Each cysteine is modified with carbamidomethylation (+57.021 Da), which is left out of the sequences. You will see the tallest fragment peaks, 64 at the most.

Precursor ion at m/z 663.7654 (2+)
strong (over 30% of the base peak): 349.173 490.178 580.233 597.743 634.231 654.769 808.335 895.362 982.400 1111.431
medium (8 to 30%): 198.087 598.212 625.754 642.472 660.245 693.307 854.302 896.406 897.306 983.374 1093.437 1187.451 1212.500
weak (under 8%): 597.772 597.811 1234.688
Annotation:
  198.087 b2-H2O
  349.173 y3
  597.743 y12-H2O++
  634.231 b6
  654.769 prec-H2O++
  693.307 y7
  808.335 y8
  895.362 y9
  982.400 y10
  1093.437 y11-H2O
  1111.431 y11
  1212.500 y12
First choice: NTESSDAESGDSK (99%)
Explained intensity: 69%
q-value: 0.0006
From protein: Cylicin-1 (Cylc1, A0A1B0GR13)
Protein positions: 331-343

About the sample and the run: In terms of species, the sample is from Mus musculus. Recorded for this sample: method: nanoLC-MS/MS, timsTOF Pro. Enzymatic digestion was performed using trypsin.